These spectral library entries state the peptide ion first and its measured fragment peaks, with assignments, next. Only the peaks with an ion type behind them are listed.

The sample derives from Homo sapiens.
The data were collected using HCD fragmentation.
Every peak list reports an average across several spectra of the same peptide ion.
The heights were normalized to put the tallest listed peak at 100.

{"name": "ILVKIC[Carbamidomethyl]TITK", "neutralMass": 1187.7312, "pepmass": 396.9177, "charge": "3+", "m_z": [962.572, 863.504, 845.493, 828.500, 735.409, 717.398, 622.325, 605.301, 604.315, 538.332, 503.266, 488.255, 481.790, 476.219, 462.294, 454.340, 444.281, 436.329, 432.256, 423.742, 423.252, 402.218, 375.170, 361.245, 357.160, 341.255, 316.187, 274.123, 262.086, 248.161, 246.128, 244.076, 242.187, 230.150, 228.171, 227.176, 215.140, 214.192, 213.160, 199.181, 197.129, 187.145, 185.165, 147.113, 133.043, 130.087, 129.103, 101.107], "height": [3, 36, 2, 1, 62, 6, 33, 2, 2, 6, 3, 3, 13, 4, 10, 4, 2, 1, 39, 11, 2, 2, 15, 7, 13, 4, 1, 6, 4, 23, 1, 3, 1, 6, 11, 8, 3, 1, 6, 37, 1, 2, 34, 13, 4, 10, 100, 1], "ann": ["y8", "y7", "y7-H2O", "b7", "y6", "y6-H2O", "y5", "y5-NH3", "y5-H2O", "y9^2+", "internal KIC[Carbamidomethyl]T", "internal IC[Carbamidomethyl]TI", "y8^2+", "internal C[Carbamidomethyl]TIT", "y4", "b4", "y4-H2O", "b4-H2O", "y7^2+", "y7-NH3^2+", "y7-H2O^2+", "internal KIC[Carbamidomethyl]", "internal IC[Carbamidomethyl]T", "y3", "internal IC[Carbamidomethyl]T-H2O", "internal LVK", "internal TIT", "internal IC[Carbamidomethyl]", "internal C[Carbamidomethyl]T", "y2", "internal IC[Carbamidomethyl]-CO", "internal C[Carbamidomethyl]T-H2O", "internal KI", "y2-H2O", "internal VK", "b2", "internal TI", "internal KI-CO", "internal LV", "a2", "internal TI-H2O", "internal TI-CO", "internal LV-CO", "y1", "immonium C(cam)", "y1-NH3", "y1-H2O", "immonium K"]}
Posterior probability: 99%